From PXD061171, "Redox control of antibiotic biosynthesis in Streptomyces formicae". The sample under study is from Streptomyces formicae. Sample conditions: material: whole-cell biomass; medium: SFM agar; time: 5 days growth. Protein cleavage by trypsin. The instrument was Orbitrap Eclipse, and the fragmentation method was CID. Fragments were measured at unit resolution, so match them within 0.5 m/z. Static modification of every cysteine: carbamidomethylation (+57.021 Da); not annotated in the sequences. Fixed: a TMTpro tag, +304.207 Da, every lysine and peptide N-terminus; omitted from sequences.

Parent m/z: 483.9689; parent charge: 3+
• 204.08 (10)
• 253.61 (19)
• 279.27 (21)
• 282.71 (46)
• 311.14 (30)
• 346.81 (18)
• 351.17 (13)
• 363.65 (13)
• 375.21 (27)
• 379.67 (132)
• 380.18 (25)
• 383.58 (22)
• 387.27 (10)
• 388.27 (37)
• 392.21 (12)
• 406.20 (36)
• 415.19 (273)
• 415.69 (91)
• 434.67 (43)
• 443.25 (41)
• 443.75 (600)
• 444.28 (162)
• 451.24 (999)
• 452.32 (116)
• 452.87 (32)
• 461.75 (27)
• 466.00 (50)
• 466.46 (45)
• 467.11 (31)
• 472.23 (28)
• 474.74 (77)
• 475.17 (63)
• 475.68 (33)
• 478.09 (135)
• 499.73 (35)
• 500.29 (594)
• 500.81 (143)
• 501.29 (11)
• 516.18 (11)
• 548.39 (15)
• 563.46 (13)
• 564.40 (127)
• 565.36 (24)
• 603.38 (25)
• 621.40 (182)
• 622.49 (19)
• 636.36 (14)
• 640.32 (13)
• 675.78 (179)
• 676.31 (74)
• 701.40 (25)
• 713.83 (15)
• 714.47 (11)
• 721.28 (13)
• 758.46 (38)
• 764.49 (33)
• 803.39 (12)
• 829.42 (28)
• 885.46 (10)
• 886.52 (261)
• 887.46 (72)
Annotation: 451.24 is y1 +K, 564.40 is y2 +L, 282.71 is y2(2+), 621.40 is y3 +G, 375.21 is y5(2+) +GA, 475.17 is b2 +IG, 701.40 is b4 +PE, 758.46 is b5 +G, 379.67 is b5(2+), 829.42 is b6 +A, 415.19 is b6(2+), 886.52 is b7 +G, 443.75 is b7(2+), 500.29 is b8(2+) +L, 603.38 is y3-18, 406.20 is b6-18(2+), 478.09 is prec-18(3+), 452.32 is y1 M+1, 565.36 is y2 M+1, 622.49 is y3 M+1, 887.46 is b7 M+1
Best match: IGPEGAGLK (99%)
Mods: only the fixed ones
Molecular formula: C53[13C]14H114N12[15N]4O18
Theoretical neutral mass: 1448.8848 Da
Precursor mass error: +0.0 ppm
Matched intensity: 72%
Cleavages seen: 6 of 8